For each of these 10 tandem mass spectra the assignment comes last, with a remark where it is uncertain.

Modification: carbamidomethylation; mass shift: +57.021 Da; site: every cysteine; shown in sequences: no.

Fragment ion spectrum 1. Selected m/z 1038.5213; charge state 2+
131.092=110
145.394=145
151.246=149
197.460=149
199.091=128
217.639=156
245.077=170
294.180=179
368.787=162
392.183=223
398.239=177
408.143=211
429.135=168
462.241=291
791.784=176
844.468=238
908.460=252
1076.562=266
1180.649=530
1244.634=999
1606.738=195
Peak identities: 462.241 y4, 908.460 y8, 1244.634 y12, 392.183 b3, 398.239 y4-CH4SO, 1180.649 y12-CH4SO, 245.077 int(DE), 408.143 int(YDE)
Matches:
1) LYDEPITPAPAPFTTPAM[Oxidation]K | high
Calculated monoisotopic mass: 2075.0285 Da
Backbone bonds with an ion: 4 of 18
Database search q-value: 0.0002
Measured neutral mass: 2075.028 Da

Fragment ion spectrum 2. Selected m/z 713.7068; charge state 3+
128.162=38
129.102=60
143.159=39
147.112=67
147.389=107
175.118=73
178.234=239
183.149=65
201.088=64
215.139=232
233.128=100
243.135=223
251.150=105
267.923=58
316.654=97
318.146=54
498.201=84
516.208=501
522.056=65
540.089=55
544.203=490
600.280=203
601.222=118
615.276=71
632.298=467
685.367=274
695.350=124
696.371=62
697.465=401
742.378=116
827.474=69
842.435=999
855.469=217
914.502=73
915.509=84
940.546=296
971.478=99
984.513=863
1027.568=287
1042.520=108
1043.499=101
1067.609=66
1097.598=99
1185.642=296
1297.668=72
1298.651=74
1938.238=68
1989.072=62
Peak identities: 175.118 y1, 632.298 y6, 316.654 y6++, 842.435 y8, 971.478 y9, 1042.520 y10, 685.367 b7, 742.378 b8, 855.469 b9, 984.513 b10, 1097.598 b11, 1297.668 b13, 615.276 y6-NH3, 827.474 a9, 201.088 int(AE), 215.139 int(IE-CO), 243.135 int(IE)
Matches:
1) IRAESGAGIEIAEPLPGSTDR | high
Calculated monoisotopic mass: 2138.0968 Da
Backbone bonds with an ion: 9 of 20
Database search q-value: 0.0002
Measured neutral mass: 2138.099 Da

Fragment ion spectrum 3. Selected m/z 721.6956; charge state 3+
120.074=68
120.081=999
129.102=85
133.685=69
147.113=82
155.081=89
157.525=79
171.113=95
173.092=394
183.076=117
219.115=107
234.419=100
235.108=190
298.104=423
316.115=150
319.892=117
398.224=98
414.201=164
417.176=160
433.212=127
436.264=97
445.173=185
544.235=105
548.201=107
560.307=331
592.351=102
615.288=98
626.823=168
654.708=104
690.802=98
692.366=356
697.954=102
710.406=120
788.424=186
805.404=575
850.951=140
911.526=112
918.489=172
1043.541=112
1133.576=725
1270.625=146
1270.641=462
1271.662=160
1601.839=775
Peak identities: 147.113 y1, 560.307 y5, 805.404 y8, 918.489 y9, 1133.576 y11, 1270.641 y12, 692.366 y13++, 1601.839 y15, 850.951 y16++, 316.115 b3, 129.102 y1-H2O, 626.823 y12-H2O++, 183.076 b2-H2O, 298.104 b3-H2O, 445.173 b4-H2O, 544.235 b5-H2O, 615.288 b6-H2O, 173.092 a2, 171.113 int(VA), 219.115 int(AF), 414.201 int(PTSQ), 433.212 int(ADFV), 120.081 F immonium
Matches:
1) EADFVAFIHSQIGTSPTSQK | very high
Calculated monoisotopic mass: 2162.0644 Da
Backbone bonds with an ion: 10 of 19
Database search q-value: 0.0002
Measured neutral mass: 2162.065 Da

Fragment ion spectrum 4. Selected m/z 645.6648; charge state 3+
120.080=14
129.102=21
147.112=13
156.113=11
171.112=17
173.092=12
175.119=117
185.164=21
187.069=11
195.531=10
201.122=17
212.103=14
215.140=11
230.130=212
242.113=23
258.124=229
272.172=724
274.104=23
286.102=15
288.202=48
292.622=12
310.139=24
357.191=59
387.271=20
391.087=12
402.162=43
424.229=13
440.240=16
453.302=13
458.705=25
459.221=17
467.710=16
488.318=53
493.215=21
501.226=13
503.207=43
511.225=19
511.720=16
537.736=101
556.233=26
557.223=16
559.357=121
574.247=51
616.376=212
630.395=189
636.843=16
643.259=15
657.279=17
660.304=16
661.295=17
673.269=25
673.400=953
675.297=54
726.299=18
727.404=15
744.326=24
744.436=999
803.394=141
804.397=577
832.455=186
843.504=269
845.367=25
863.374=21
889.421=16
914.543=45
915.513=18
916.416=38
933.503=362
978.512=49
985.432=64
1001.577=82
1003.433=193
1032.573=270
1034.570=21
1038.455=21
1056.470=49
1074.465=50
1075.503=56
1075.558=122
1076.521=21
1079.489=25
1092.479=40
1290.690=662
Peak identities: 175.119 y1, 288.202 y2, 387.271 y3, 488.318 y4, 559.357 y5, 616.376 y6, 673.400 y7, 744.436 y8, 843.504 y9, 914.543 y10, 1001.577 y11, 274.104 b3, 402.162 b4, 503.207 b5, 574.247 b6, 675.297 b7, 863.374 b9, 1092.479 b12, 727.404 y8-NH3, 556.233 b6-H2O, 557.223 b6-NH3, 657.279 b7-H2O, 845.367 b9-H2O, 1003.433 b11-H2O, 1074.465 b12-H2O, 171.112 int(AV), 173.092 int(TA), 187.069 int(GE), 201.122 int(TV)
Matches:
1) SGEQTATSTASAVAGGATVLR | very high
Calculated monoisotopic mass: 1933.9705 Da
Backbone bonds with an ion: 17 of 20
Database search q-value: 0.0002
Measured neutral mass: 1933.973 Da

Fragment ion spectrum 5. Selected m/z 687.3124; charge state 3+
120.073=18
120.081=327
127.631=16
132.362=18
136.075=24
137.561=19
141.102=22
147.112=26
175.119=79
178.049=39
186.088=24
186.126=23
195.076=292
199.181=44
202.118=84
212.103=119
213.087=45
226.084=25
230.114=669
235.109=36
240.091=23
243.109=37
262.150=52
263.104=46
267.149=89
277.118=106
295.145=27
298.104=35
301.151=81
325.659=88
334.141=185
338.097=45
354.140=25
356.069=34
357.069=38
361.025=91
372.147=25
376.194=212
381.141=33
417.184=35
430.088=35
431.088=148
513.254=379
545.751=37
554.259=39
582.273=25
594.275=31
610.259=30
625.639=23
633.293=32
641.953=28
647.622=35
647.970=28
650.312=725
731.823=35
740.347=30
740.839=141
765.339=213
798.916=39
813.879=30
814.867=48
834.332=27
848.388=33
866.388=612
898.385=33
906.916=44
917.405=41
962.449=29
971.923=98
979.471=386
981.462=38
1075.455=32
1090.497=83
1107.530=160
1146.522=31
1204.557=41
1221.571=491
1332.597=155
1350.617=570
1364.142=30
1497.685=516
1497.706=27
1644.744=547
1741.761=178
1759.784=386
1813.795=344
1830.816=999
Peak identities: 175.119 y1, 262.150 y2, 376.194 y3, 513.254 y4, 650.312 y5, 325.659 y5++, 765.339 y6, 866.388 y7, 979.471 y8, 1107.530 y9, 1221.571 y10, 1350.617 y11, 1497.685 y12, 1644.744 y13, 1759.784 y14, 1830.816 y15, 230.114 b2, 301.151 b3, 962.449 y8-NH3, 1090.497 y9-NH3, 545.751 y9-NH3++, 1204.557 y10-NH3, 1332.597 y11-H2O, 740.347 y12-H2O++, 740.839 y12-NH3++, 813.879 y13-H2O++, 1741.761 y14-H2O, 1813.795 y15-NH3, 212.103 b2-H2O, 213.087 b2-NH3, 202.118 a2, 235.109 int(DF-CO), 243.109 int(NQ), 263.104 int(DF), 267.149 int(FF-CO), 277.118 int(FE), 295.145 int(FF), 334.141 int(ADF), 354.140 int(TDH), 120.081 F immonium
Matches:
1) TQADFFENQLTDHHNSR | very high
Calculated monoisotopic mass: 2058.9144 Da
Backbone bonds with an ion: 15 of 16
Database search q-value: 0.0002
Measured neutral mass: 2058.915 Da

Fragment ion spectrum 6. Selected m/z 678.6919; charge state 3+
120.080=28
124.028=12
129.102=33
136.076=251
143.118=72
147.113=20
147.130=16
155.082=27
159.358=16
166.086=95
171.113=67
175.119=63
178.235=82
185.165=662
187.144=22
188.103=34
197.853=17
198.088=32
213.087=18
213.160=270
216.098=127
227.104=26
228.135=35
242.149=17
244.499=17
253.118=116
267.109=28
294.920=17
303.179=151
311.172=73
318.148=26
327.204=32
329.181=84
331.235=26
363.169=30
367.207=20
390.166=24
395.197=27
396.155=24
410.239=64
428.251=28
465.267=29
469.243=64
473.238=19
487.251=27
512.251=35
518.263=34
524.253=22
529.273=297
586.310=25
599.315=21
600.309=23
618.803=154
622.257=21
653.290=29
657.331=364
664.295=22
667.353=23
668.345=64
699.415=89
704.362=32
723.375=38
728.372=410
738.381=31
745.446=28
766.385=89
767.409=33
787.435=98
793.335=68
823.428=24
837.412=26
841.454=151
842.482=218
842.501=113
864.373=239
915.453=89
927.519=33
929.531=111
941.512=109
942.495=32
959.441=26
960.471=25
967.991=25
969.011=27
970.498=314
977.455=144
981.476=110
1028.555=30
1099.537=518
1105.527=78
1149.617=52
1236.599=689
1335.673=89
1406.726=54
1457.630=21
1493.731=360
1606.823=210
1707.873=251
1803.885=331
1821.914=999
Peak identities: 175.119 y1, 303.179 y2, 529.273 y4, 600.309 y5, 657.331 y6, 728.372 y7, 841.454 y8, 970.498 y9, 1099.537 y10, 1236.599 y11, 618.803 y11++, 1335.673 y12, 668.345 y12++, 1406.726 y13, 1493.731 y14, 1606.823 y15, 1707.873 y16, 1821.914 y17, 967.991 y18++, 213.160 b2, 327.204 b3, 428.251 b4, 699.415 b7, 512.251 y4-NH3, 1803.885 y17-H2O, 410.239 b4-H2O, 185.165 a2, 143.118 int(AV-CO), 171.113 int(AV), 188.103 int(NT-CO), 198.088 int(NT-H2O), 216.098 int(NT), 227.104 int(PE), 228.135 int(IN), 242.149 int(IAG), 267.109 int(HE), 311.172 int(INT-H2O), 329.181 int(INT), 396.155 int(HEE)
Matches:
1) VINTLSAVHEEIAGAPEQR | very high
Calculated monoisotopic mass: 2033.0542 Da
Backbone bonds with an ion: 17 of 18
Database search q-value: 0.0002
Measured neutral mass: 2033.054 Da

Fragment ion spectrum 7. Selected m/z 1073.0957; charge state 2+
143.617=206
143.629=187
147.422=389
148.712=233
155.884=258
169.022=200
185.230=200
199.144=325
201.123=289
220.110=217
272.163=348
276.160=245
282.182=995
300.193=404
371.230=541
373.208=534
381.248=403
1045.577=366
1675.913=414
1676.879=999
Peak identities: 276.160 y2, 373.208 y3, 1045.577 y9, 1675.913 y15, 199.144 b2, 300.193 b3, 282.182 b3-H2O, 381.248 b4-H2O, 201.123 int(VT), 272.163 int(TVA), 371.230 int(VTVA)
Matches:
1) VVTVAPGIFDTPLVSYLPEK | high
Calculated monoisotopic mass: 2144.1769 Da
Backbone bonds with an ion: 6 of 19
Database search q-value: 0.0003
Measured neutral mass: 2144.177 Da

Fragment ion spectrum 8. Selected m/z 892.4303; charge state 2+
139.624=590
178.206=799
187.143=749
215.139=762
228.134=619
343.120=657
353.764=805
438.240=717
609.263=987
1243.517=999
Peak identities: 609.263 y4, 1243.517 y10, 215.139 b2, 187.143 a2, 228.134 int(LN)
Matches:
1) ITLNVFDETAAWM[Oxidation]EK | low
Measured neutral mass: 1782.846 Da

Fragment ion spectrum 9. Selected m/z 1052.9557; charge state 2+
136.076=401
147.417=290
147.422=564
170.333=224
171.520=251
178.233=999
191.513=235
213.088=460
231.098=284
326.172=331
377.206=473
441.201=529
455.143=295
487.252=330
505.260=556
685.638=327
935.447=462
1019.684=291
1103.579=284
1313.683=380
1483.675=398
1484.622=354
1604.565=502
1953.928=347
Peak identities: 377.206 y3, 505.260 y4, 935.447 y8, 231.098 b2, 487.252 y4-H2O, 213.088 b2-H2O, 326.172 b3-H2O, 441.201 b4-H2O, 136.076 Y immonium
Matches:
1) ETLDYSDNTMDMAIQTEK | low
Measured neutral mass: 2103.897 Da

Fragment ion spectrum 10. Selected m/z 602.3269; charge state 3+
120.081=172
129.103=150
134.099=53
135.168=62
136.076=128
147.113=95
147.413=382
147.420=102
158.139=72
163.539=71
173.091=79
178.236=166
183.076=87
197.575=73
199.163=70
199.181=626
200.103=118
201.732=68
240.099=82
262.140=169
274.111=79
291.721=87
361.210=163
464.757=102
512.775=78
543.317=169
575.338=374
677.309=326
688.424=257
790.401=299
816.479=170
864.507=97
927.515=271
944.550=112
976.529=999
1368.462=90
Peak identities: 147.113 y1, 262.140 y2, 361.210 y3, 575.338 y5, 688.424 y6, 816.479 y7, 944.550 y8, 677.309 b7, 790.401 b8, 129.103 y1-H2O, 927.515 y8-NH3
Matches:
1) TGKTDSSLAQQLTIVDK | very high
Calculated monoisotopic mass: 1803.9578 Da
Backbone bonds with an ion: 9 of 16
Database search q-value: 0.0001
Measured neutral mass: 1803.959 Da

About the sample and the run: Species in the dataset: Spodoptera frugiperda and Trichoplusia ni. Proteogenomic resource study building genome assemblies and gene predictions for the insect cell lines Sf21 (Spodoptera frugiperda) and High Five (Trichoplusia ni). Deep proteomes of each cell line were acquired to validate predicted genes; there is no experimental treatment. The digesting enzyme was trypsin. These are deconvoluted peaks, so an ion of higher charge, the precursor included, can appear at its 1+ m/z.